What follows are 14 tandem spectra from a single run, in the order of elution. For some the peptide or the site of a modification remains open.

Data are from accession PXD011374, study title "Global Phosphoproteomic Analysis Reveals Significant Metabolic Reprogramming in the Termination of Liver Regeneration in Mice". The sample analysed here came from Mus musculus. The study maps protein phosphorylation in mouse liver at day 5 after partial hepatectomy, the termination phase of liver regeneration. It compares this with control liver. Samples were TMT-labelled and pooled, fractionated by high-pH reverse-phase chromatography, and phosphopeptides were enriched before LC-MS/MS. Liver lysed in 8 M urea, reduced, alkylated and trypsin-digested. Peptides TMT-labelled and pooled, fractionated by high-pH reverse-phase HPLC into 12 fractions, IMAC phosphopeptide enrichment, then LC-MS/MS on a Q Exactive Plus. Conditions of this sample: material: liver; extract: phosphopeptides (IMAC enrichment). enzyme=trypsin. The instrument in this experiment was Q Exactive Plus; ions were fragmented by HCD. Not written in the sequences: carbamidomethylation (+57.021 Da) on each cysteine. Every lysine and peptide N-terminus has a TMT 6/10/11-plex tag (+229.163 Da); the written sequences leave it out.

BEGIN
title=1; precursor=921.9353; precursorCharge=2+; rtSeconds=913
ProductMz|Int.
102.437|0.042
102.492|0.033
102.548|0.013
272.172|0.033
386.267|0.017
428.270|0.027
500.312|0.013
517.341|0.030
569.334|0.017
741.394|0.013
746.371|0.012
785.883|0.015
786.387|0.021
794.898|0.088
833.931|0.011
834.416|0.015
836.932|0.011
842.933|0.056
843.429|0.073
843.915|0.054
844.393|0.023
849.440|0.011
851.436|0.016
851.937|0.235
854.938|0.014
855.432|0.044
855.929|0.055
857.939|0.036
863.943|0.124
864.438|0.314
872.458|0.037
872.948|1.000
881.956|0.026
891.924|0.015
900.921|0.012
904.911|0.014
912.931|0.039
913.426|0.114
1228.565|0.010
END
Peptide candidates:
#1 RNSSSSSS[Phospho]PSERPR	very weak, 35%
#2 RNS[Phospho]SSSSSPSERPR	very weak, 20%
#3 RNSSSSS[Phospho]SPSERPR	very weak, 10%
#4 RNSS[Phospho]SSSSPSERPR	very weak, 10%
The peaks do not settle the modification site.
Labelled peaks for the leading candidate:
272.172	y2
386.267	b1
428.270	y3
500.312	b2
569.334	b3-18
741.394	y6
785.883	b13-98^2+
786.387	b13-98^2+ M+1
872.948	parent-98^2+
912.931	parent-18^2+
913.426	parent-17^2+

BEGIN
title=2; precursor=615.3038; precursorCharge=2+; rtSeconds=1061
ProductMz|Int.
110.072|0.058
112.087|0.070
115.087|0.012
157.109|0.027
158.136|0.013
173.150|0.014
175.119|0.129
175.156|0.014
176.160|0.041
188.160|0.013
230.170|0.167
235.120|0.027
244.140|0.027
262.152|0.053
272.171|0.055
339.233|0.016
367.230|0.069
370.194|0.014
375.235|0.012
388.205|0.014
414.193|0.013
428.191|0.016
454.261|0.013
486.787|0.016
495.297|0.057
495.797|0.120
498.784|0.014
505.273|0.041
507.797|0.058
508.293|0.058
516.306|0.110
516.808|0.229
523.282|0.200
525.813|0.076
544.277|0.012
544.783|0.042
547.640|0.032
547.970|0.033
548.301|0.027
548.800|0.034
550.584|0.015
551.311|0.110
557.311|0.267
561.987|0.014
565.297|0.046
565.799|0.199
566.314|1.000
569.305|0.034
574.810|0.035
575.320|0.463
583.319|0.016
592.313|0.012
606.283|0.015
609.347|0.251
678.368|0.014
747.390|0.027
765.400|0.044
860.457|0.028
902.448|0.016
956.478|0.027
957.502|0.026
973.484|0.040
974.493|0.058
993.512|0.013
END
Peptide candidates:
#1 HSS[Phospho]PHISR	very strong, 99%
Mass error: +1.1 ppm
Taxon: Mus musculus
Order not shown by the fragments: P4-H5
Labelled peaks:
110.072	imm(H)
112.087	imm(R-17)
157.109	y1-18
175.119	y1
230.170	tag ion
235.120	int(PH)
244.140	y2-18
262.152	y2
339.233	a1
367.230	b1
375.235	y3
428.191	b5^2+
454.261	b2
523.282	b3-98
566.314	parent-98^2+
609.347	y5
678.368	y6-98
765.400	y7-98

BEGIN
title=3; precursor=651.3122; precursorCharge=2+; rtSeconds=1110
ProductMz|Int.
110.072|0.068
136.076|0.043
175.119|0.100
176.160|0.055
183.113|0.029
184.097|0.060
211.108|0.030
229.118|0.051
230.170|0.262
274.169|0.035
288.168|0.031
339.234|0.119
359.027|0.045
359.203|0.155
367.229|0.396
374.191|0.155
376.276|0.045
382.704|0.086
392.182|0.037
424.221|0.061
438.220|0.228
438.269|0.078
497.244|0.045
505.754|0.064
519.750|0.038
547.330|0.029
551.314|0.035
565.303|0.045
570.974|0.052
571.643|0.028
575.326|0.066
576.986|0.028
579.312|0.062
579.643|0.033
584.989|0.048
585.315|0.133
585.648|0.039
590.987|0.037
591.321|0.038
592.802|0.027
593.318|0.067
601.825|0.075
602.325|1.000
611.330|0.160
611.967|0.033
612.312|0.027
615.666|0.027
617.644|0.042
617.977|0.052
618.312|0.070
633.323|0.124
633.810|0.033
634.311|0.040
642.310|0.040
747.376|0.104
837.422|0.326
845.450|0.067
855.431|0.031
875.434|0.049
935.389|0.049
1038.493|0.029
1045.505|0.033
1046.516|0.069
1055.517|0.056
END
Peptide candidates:
#1 HPSPQS[Phospho]PSR	strong, 85%
Mass error: -2.3 ppm
Taxon: Mus musculus
Order not shown by the fragments: P2-S3, P4-S6, P7-S8
Labelled peaks:
110.072	imm(H)
175.119	y1
230.170	tag ion
339.234	a1
359.203	y3
367.229	b1
551.314	b3
602.325	parent-98^2+
642.310	parent-18^2+
837.422	y8-98
845.450	b6-98
935.389	y8

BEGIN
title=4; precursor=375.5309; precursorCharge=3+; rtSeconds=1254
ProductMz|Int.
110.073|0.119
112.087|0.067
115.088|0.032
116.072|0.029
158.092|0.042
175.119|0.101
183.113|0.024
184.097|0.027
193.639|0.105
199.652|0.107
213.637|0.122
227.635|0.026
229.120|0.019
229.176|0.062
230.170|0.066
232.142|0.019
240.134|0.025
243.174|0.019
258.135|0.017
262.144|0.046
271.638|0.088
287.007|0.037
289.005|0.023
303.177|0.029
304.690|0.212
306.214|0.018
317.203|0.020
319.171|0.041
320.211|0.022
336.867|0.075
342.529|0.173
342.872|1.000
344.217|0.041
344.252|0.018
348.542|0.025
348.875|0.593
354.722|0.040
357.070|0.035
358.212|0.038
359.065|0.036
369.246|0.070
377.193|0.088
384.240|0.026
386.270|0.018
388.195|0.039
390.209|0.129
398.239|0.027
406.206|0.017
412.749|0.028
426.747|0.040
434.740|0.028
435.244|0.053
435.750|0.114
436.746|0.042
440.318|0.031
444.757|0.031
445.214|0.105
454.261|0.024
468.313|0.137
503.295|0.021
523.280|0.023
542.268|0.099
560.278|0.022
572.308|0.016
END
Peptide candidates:
#1 RVPGS[Phospho]SGR	very strong, 98%
Mass error: +0.6 ppm
Order not shown by the fragments: P3-G4
Labelled peaks:
112.087	imm(R-17)
158.092	y1-17
175.119	y1
193.639	b1^2+
230.170	tag ion
232.142	y2
243.174	b2^2+
271.638	y6-98^2+
319.171	y3
320.211	b4^2+
342.872	parent-98^3+
354.722	b5-98^2+
386.270	b1
388.195	y4-98
398.239	b6-98^2+
426.747	b7-98^2+
445.214	y5-98
468.313	b2-17
542.268	y6-98

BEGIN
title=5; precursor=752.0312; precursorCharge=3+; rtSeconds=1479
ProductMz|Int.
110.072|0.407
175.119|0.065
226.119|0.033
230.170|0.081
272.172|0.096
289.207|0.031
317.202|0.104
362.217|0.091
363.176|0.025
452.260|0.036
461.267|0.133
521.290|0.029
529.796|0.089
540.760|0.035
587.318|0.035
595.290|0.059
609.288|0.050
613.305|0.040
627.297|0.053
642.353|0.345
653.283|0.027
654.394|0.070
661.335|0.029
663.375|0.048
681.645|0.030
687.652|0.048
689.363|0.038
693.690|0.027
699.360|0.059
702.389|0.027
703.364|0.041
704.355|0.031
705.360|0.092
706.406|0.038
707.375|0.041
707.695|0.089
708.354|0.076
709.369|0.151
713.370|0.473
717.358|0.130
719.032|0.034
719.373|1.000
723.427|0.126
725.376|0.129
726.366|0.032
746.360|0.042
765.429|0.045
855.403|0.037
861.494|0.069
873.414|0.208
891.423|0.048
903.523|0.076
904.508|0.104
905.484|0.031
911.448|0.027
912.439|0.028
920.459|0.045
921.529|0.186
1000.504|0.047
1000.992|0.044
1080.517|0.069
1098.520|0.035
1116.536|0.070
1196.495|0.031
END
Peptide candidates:
#1 SPSSESS[Phospho]PQHPTPPTRPR	moderate, 80%
#2 SPSSES[Phospho]SPQHPTPPTRPR	very weak, 10%
The peaks do not settle the modification site.
Taxon: Mus musculus
Labelled peaks for the leading candidate:
110.072	imm(H)
175.119	y1
226.119	int(PQ)
230.170	tag ion
272.172	y2
289.207	a1
317.202	b1
362.217	y6^2+
363.176	int(PQH)
452.260	y8-18^2+
461.267	y8^2+
529.796	y9^2+
642.353	y11^2+
689.363	a5
706.406	y6-17
717.358	b5
719.373	parent-98^3+
723.427	y6
746.360	parent-17^3+
873.414	b7-98
903.523	y8-18
904.508	y8-17
920.459	y17-98^2+
921.529	y8
1098.520	b9-98
1196.495	b9

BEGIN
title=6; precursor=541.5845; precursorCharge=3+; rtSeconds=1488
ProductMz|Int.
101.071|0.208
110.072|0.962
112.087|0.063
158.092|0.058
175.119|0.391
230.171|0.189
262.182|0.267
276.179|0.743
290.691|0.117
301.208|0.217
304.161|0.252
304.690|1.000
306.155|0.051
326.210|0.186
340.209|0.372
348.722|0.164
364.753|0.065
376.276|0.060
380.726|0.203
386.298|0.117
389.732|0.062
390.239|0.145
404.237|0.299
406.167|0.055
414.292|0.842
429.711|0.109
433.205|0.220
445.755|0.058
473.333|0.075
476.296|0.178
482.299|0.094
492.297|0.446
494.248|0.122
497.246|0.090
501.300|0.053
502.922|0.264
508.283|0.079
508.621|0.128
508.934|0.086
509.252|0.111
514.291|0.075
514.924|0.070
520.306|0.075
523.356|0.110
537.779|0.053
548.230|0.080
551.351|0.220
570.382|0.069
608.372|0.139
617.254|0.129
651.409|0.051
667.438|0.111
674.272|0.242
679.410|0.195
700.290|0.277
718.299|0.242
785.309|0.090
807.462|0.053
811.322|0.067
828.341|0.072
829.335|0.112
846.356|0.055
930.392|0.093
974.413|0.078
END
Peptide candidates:
#1 ALHGAQTS[Phospho]DEER	strong, 90%
#2 ALHGAQT[Phospho]SDEER	very weak, 10%
The peaks do not settle the modification site.
Mass error: +1.0 ppm
Taxon: Mus musculus
Order not shown by the fragments: T7-S8
Labelled peaks for the leading candidate:
101.071	imm(Q)
110.072	imm(H)
112.087	imm(R-17)
158.092	y1-17
175.119	y1
230.171	tag ion
276.179	b3^2+
301.208	b1
304.161	y2
304.690	b4^2+
340.209	b5^2+
386.298	a2
404.237	b6^2+
414.292	b2
433.205	y3
445.755	b7-18^2+
523.356	a3
548.230	y4
551.351	b3
608.372	b4
617.254	y5-98
679.410	b5
718.299	y6-98
807.462	b6
846.356	y7-98
974.413	y9-98

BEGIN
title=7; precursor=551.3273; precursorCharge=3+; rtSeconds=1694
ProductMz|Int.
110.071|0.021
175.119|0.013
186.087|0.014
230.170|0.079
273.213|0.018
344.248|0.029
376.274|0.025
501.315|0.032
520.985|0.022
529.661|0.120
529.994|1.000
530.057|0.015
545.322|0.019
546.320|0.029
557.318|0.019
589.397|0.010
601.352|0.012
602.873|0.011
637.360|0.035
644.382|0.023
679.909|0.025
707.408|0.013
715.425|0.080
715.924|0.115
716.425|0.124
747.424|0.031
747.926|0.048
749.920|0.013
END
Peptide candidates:
#1 AM[Oxidation]KEENVK	strong, 90%
Mass error: +1.1 ppm
Taxon: Mus musculus
Order not shown by the fragments: A1-M2, K3-E5, N6-V7
Labelled peaks:
230.170	tag ion
273.213	a1
376.274	y1
529.994	parent-64^3+
545.322	parent-18^3+
589.397	y3
602.873	y6^2+

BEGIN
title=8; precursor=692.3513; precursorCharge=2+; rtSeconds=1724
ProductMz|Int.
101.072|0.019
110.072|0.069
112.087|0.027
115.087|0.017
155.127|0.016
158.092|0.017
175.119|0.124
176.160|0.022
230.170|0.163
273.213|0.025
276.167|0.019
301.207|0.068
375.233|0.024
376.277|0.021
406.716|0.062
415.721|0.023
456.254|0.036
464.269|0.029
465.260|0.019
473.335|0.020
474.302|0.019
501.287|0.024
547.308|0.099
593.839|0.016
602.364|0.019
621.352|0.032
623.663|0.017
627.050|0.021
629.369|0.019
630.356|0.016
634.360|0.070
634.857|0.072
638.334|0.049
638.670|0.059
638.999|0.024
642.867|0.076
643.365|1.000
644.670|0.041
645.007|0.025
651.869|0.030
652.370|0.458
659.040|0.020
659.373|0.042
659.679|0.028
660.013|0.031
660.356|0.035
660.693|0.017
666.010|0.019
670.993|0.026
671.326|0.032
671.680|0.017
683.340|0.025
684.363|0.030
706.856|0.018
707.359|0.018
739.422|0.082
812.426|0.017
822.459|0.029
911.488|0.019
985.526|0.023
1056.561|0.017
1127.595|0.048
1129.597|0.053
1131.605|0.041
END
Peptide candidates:
#1 AYT[Phospho]HQVVTR	very strong, 99%
Mass error: -2.2 ppm
Taxon: Mus musculus
Order not shown by the fragments: none
Labelled peaks:
101.072	imm(Q)
110.072	imm(H)
112.087	imm(R-17)
158.092	y1-17
175.119	y1
230.170	tag ion
273.213	a1
276.167	y2
301.207	b1
375.233	y3
406.716	b5-98^2+
456.254	b6-98^2+
464.269	b2
474.302	y4
547.308	b3-98
602.364	y5
643.365	parent-98^2+
683.340	parent-18^2+
684.363	b4-98
739.422	y6
812.426	b5-98
822.459	y7-98
911.488	b6-98
985.526	y8-98

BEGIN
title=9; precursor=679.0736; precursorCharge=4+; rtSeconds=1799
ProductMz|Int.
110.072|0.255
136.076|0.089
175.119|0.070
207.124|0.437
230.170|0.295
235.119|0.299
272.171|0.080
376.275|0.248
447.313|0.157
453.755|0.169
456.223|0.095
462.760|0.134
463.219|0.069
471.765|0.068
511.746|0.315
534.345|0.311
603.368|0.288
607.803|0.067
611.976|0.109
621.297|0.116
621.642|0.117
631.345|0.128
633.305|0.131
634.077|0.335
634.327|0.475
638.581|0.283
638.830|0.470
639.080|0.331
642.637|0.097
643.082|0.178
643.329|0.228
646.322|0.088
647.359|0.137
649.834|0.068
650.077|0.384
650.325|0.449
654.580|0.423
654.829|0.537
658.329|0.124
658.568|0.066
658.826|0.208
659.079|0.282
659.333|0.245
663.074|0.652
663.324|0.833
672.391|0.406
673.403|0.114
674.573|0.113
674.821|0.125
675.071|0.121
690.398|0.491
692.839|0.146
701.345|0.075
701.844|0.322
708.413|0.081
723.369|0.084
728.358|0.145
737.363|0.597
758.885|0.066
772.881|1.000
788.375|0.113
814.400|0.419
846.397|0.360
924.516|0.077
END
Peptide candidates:
#1 YRPGYSSSSTSAAM[Oxidation]PHSS[Phospho]SAK	strong, 90%
Mass error: +1.2 ppm
Taxon: Mus musculus
Order not shown by the fragments: Y1-S9
Labelled peaks:
110.072	imm(H)
136.076	imm(Y)
230.170	tag ion
376.275	y1
447.313	y2
462.760	y7-98^2+
463.219	y6^2+
511.746	y7^2+
534.345	y3
603.368	y4-98
607.803	b9^2+
642.637	b16^3+
654.580	parent-98^4+
654.829	parent-98^4+ M+1
658.329	b10^2+
663.074	parent-64^4+
663.324	parent-64^4+ M+1
674.573	parent-18^4+
674.821	parent-17^4+
675.071	parent-17^4+ M+1
690.398	y5-98
692.839	b11-18^2+
701.345	y4
701.844	b11^2+
728.358	b12-18^2+
737.363	b12^2+
772.881	b13^2+
788.375	y5
846.397	b14^2+
924.516	y7-98

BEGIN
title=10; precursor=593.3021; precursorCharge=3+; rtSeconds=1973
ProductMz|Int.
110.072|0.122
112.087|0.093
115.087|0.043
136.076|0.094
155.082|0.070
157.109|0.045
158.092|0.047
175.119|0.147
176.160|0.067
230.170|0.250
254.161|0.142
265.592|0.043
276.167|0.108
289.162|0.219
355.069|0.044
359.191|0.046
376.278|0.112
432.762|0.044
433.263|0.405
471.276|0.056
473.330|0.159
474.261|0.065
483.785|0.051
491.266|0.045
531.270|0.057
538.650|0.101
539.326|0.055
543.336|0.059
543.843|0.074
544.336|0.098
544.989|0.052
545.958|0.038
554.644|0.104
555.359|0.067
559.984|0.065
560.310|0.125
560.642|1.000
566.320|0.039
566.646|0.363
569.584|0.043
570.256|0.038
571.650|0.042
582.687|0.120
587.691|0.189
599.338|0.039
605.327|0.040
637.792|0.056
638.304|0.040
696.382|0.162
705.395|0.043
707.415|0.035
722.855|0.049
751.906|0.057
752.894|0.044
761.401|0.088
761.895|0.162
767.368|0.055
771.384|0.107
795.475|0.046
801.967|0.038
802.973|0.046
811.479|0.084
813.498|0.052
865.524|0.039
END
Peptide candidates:
#1 TAS[Phospho]VEYKGDGGR	weak, 60%
#2 T[Phospho]ASVEYKGDGGR	very weak, 30%
The peaks do not settle the modification site.
Taxon: Mus musculus
Labelled peaks for the leading candidate:
112.087	imm(R-17)
136.076	imm(Y)
157.109	y1-18
158.092	y1-17
175.119	y1
230.170	tag ion
289.162	y3
471.276	b3-98
491.266	y7^2+
560.642	parent-98^3+
605.327	y9^2+
696.382	b9-98^2+

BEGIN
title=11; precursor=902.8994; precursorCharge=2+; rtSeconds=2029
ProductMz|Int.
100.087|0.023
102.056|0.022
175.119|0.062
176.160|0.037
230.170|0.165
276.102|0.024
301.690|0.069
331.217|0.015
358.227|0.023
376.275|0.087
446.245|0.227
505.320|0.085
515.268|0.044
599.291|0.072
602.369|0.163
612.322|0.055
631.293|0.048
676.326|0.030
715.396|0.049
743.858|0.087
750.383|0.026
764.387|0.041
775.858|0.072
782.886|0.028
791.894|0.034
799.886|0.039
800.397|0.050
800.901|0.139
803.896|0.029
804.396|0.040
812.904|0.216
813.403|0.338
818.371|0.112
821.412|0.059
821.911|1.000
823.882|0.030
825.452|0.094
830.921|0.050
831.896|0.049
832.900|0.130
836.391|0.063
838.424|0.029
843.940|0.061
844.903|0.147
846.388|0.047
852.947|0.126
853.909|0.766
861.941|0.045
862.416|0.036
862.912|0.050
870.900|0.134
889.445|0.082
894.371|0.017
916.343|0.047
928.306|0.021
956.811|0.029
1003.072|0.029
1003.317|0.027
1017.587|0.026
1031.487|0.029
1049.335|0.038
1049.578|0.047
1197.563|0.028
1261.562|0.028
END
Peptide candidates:
#1 TDS[Phospho]TSDGRPAWM[Oxidation]R	moderate, 75%
#2 TDSTS[Phospho]DGRPAWM[Oxidation]R	very weak, 15%
#3 TDST[Phospho]SDGRPAWM[Oxidation]R	very weak, 5%
The peaks do not settle the modification site.
Taxon: Mus musculus
Labelled peaks for the leading candidate:
175.119	y1
230.170	tag ion
331.217	b1
446.245	b2
515.268	b3-98
612.322	y5-64
631.293	y11-98^2+
676.326	y5
818.371	b6-98
825.452	y7-64
853.909	parent-98^2+
870.900	parent-64^2+
889.445	y7
916.343	b6
1031.487	b8-98
1261.562	y11-98

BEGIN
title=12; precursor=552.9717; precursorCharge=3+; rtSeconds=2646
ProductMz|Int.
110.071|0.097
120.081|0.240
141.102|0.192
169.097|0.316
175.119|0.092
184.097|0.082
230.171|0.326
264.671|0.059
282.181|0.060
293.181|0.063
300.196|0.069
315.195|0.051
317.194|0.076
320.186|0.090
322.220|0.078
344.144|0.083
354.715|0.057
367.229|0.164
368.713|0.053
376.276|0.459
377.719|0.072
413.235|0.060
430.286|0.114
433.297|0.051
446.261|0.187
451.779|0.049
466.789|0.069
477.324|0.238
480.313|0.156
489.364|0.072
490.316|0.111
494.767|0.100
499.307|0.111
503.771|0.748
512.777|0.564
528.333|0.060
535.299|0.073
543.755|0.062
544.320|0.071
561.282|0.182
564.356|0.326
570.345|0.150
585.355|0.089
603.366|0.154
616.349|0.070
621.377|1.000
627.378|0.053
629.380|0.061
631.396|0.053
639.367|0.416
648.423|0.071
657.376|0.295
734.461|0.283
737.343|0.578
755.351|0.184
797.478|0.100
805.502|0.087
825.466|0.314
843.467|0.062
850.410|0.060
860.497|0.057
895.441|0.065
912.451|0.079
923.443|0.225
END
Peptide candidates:
#1 SLS[Phospho]ASPALGSTK	strong, 95%
Mass error: +1.9 ppm
Taxon: Mus musculus
Order not shown by the fragments: S1-L2, S3-S5
Labelled peaks:
141.102	int(PA-28)
169.097	int(PA)
230.171	tag ion
282.181	int(PAL)
376.276	y1
430.286	b2
451.779	y7^2+
477.324	y2
499.307	b3-98
564.356	y3
570.345	b4-98
603.366	y4-18
621.377	y4
657.376	b5-98
734.461	y5
737.343	b5-18
755.351	b5
805.502	y6
825.466	b7-98
923.443	b7

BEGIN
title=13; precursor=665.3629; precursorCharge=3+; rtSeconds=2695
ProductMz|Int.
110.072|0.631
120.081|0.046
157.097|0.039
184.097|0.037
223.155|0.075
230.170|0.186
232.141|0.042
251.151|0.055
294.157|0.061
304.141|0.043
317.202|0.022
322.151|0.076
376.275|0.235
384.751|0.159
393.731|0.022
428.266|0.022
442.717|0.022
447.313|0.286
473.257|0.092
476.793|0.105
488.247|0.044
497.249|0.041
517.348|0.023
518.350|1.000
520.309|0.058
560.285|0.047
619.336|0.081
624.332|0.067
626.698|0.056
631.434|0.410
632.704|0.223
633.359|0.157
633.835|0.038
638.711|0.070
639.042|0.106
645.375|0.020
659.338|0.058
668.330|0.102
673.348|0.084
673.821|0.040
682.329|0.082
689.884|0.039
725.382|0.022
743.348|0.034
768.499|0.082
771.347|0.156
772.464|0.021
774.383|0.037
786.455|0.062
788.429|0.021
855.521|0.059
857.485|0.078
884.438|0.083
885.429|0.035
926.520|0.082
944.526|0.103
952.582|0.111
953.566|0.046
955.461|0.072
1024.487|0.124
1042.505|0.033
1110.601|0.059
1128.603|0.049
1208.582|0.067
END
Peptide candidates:
#1 SSS[Phospho]SLLASPSHIAAK	weak, 45%
#2 SS[Phospho]SSLLASPSHIAAK	very weak, 30%
#3 SSSS[Phospho]LLASPSHIAAK	very weak, 20%
The peaks do not settle the modification site.
Taxon: Mus musculus
Labelled peaks for the leading candidate:
110.072	imm(H)
223.155	int(HI-28)
230.170	tag ion
251.151	int(HI)
304.141	int(PSH-18)
317.202	b1
322.151	int(PSH)
376.275	y1
384.751	y5^2+
428.266	y6^2+
447.313	y2
473.257	b3-98
476.793	y7^2+
518.350	y3
520.309	y8^2+
560.285	b4-98
631.434	y4
632.704	parent-98^3+
682.329	b11^2+
689.884	b12-98^2+
768.499	y5
771.347	b5
774.383	b13^2+
786.455	b6-98
855.521	y6
857.485	b7-98
884.438	b6
944.526	b8-98
952.582	y7
955.461	b7
1024.487	b8-18
1042.505	b8
1128.603	b10-98
1208.582	b10-18

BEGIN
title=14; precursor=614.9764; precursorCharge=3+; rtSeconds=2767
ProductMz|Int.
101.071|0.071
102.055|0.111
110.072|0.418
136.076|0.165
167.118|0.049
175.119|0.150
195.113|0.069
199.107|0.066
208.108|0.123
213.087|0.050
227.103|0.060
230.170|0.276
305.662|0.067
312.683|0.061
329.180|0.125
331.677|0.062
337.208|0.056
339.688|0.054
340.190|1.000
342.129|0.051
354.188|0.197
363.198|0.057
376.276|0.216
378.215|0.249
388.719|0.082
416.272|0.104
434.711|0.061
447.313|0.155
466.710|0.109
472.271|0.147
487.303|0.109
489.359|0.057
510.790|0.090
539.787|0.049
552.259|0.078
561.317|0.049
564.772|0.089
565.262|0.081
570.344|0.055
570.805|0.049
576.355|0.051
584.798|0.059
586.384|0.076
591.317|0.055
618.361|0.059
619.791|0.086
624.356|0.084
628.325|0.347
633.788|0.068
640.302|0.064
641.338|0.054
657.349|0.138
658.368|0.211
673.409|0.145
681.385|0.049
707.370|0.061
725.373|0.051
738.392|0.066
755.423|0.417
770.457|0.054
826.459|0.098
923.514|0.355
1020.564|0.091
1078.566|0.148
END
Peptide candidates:
#1 NQSS[Phospho]PPPAPPLCLR	moderate, 70%
#2 NQS[Phospho]SPPPAPPLCLR	very weak, 30%
The peaks do not settle the modification site.
Taxon: Mus musculus
Labelled peaks for the leading candidate:
101.071	imm(Q)
175.119	y1
230.170	tag ion
378.215	y6^2+
472.271	b2
510.790	y9^2+
561.317	y4
628.325	b4-98
641.338	y5-17
658.368	y5
725.373	b5-98
738.392	y6-17
755.423	y6
826.459	y7
923.514	y8
1020.564	y9